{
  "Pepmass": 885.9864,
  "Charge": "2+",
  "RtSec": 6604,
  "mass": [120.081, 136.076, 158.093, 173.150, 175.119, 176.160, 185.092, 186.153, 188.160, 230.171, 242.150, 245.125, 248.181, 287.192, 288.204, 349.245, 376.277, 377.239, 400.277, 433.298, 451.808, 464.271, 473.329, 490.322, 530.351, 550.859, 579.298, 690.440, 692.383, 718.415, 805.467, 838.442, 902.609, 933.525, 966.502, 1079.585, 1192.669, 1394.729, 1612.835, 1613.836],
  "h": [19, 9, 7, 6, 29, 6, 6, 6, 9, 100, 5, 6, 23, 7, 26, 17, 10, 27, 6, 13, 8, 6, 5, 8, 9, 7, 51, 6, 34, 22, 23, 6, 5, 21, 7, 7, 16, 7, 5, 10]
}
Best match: (+229.16)-FSDLLQFTTQVSR
Match probability: 99%
Mods: a TMT 6/10/11-plex tag on the N-terminus
Elemental formula: C77[13C]4H128N19[15N]O24
Calculated mass: 1769.9515 Da
Precursor error: +3.8 ppm
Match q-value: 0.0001
Matched peaks: 175.12 is y1; 838.44 is y7; 966.50 is y8; 1079.59 is y9; 1192.67 is y10; 1394.73 is y12; 377.24 is b1; 464.27 is b2; 579.30 is b3; 692.38 is b4; 805.47 is b5; 933.53 is b6; 158.09 is y1-NH3; 245.13 is y2-NH3; 349.25 is a1; 242.15 is LQ internal; 120.08 is immonium F; 230.17 is whole tag

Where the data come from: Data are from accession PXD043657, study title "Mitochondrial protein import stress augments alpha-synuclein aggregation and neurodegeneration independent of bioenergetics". The sample is from Mus musculus. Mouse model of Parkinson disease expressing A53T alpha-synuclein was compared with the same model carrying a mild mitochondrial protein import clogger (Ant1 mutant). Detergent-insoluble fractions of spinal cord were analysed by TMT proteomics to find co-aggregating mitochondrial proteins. The sample: material: spinal cord, Triton X-100 insoluble fraction; extract: 0.5% Triton X-100 insoluble fraction. Proteins were cut into peptides with trypsin. Mass spectrometer: Orbitrap Fusion Lumos.